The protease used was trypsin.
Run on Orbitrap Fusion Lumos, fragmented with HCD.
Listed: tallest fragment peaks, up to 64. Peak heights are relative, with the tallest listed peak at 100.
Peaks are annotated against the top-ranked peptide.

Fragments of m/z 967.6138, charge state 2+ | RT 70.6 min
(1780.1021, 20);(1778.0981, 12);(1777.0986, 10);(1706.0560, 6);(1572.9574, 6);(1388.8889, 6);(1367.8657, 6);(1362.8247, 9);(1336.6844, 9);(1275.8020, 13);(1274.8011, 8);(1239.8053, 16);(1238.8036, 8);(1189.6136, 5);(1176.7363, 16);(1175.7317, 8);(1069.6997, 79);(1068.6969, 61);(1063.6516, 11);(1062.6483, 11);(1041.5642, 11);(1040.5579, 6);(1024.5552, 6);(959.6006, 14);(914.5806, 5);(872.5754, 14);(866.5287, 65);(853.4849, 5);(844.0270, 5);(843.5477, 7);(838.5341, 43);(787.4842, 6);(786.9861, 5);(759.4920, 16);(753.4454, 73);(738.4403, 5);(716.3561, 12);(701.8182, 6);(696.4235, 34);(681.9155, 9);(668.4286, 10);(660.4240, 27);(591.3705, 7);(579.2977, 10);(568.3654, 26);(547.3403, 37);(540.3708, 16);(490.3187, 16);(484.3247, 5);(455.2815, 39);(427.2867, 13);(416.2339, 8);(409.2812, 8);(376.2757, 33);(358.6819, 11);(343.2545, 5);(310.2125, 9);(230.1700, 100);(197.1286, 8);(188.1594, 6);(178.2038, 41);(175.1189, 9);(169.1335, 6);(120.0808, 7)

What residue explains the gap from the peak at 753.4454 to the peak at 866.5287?
The spacing comes out at 113.0833. That corresponds to leucine or isoleucine (L/I), residue mass 113.0841.

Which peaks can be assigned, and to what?
whole tag 230.1700
y8 13C 1069.6997
b5 753.4454
b6 866.5287
y8 1068.6969
a6 838.5341
b2 455.2815
y3 547.3403
b4 696.4235
y1 376.2757
y4 660.4240
b3 568.3654
y5 759.4920
a3 540.3708
y2 490.3187
y6 872.5754
a2 427.2867
b8 13C 1063.6516
b8 1062.6483
a4 668.4286
internal-IPV 310.2125
b9 1175.7317
internal-PV 197.1286
y10 1238.8036
internal-PVLV 409.2812
b10 1274.8011
internal-PV-CO 169.1335

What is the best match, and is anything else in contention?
{"(tmt)-PQLQGIPVLVLGNK(tmt)": "high"}

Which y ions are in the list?
y1, y2, y3, y4, y5, y6, y8 and y10.